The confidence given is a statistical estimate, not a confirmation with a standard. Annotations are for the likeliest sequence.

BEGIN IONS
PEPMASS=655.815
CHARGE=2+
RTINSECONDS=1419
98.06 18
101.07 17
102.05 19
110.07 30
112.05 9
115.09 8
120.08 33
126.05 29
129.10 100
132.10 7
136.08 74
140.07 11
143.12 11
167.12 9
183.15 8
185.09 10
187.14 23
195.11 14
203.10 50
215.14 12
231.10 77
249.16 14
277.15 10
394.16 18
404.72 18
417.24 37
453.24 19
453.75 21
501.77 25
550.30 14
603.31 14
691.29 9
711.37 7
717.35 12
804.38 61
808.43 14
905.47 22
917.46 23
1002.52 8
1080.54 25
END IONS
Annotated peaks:
ion	m/z
y1	132.10
y3	417.24
y5	603.31
y6	717.35
y7	804.38
y8	917.46
y9	1080.54
b2	231.10
b3	394.16
b6-17	691.29
a2	203.10
int. YL-28	249.16
int. YL	277.15
E immonium	102.05
Y immonium	136.08
Candidate sequences:
  TEYLSNADERL | very high, 99%
Calculated mass: 1309.6150 Da
Protein match: Cytoplasmic dynein 1 heavy chain 1 (DYNC1H1, Q14204)
Organism: Homo sapiens
Order not shown by the fragments: T1-E2, A7-D8, E9-R10

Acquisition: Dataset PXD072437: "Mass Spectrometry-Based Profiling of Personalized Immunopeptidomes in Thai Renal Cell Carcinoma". The biological material was derived from Homo sapiens. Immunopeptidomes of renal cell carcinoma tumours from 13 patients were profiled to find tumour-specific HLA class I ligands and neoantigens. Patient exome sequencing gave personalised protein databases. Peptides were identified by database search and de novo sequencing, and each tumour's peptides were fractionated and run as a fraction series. No protease was used to prepare these peptides. Acquisition instrument: Q Exactive HF.